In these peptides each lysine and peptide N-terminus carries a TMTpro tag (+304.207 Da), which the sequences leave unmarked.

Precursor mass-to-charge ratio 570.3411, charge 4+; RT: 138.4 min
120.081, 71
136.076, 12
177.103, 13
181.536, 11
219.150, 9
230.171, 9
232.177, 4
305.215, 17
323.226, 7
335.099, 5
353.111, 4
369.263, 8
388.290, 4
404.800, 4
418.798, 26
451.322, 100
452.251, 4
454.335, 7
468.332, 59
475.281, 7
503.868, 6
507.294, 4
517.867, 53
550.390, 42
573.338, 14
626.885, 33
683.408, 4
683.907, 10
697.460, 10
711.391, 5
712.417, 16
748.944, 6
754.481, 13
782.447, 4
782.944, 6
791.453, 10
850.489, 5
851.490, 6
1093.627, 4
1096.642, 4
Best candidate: KVVVCDNGTGFVK
Reliability: high, 99%
Modifications: only the fixed ones | Elemental formula: C84[13C]21H175N19[15N]6O27S | Theoretical neutral mass: 2277.3337 Da | Mass error: +0.7 ppm | Share of listed intensity explained: 75% | Backbone bonds with an ion: 11 of 12 | Residues the ladder does not order: C5-D6
Ion assignments:
120.081  Imm-F
305.215  tag ion
369.263  b1 2+
418.798  b2 2+
451.322  y1
468.332  b3 2+
517.867  b4 2+
550.390  y2
626.885  b6 2+
683.907  b7 2+
697.460  y3
712.417  b8 2+
754.481  y4
782.447  b10-H2O 2+
782.944  b10-NH3 2+
791.453  b10 2+

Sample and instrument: Sample origin: Mus musculus. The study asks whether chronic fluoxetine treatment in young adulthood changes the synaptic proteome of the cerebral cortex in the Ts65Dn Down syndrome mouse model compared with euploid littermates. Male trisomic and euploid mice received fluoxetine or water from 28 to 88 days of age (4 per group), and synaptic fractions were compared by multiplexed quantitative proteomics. Experimental condition: strain: Ts65Dn x B6C3F1 offspring; material: cerebral cortex synaptic fraction; extract: Triton-insoluble synaptic fraction. The peptides result from digestion with trypsin. MS/MS acquired on Orbitrap Fusion.